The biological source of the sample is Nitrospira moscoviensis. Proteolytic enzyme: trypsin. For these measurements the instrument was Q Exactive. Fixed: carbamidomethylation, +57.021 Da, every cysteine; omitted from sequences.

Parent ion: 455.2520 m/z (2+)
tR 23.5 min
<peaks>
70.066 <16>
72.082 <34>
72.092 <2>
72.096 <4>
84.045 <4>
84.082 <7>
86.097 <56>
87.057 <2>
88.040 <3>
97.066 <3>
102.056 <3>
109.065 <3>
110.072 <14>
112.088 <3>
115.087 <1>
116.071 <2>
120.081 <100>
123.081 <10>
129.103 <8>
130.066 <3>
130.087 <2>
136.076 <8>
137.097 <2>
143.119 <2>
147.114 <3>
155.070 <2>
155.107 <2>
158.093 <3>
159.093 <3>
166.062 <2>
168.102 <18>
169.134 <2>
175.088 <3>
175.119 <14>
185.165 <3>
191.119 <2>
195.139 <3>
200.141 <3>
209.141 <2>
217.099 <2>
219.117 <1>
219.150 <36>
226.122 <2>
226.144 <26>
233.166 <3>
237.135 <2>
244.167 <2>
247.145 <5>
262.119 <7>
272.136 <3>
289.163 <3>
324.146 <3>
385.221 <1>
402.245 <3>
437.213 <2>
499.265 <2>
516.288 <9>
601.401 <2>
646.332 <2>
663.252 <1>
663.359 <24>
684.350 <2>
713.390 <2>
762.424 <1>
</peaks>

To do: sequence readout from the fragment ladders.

The precursor ion at m/z 455.2520 carries charge 2+, so its neutral mass is 908.489 Da.

Beginning at water plus a proton (19.018), read the y ions from the C-terminus:
y1 175.119: +156.101 = R
y2 289.163: +114.044 = N
y3 402.245: +113.082 = L/I
y4 516.288: +114.043 = N
y5 663.359: +147.071 = F
y6 762.424: +99.065 = V
Final y -> MH+: 147.07 = F

The matched peptide is FVFNINR, calculated mass 908.487 Da. Caveat: nothing in these steps tells L from I.

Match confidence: almost certain
What each peak is:
mz,ion
175.119,y1 +R
289.163,y2 +N
402.245,y3 +I
516.288,y4 +N
663.359,y5 +F
762.424,y6 +V
247.145,b2 +FV
158.093,y1-NH3
272.136,y2-NH3
385.221,y3-NH3
499.265,y4-NH3
646.332,y5-NH3
219.150,a2
262.119,int(FN)
72.082,imm V
86.097,imm L/I
87.057,imm N
112.088,imm R-NH3
120.081,imm F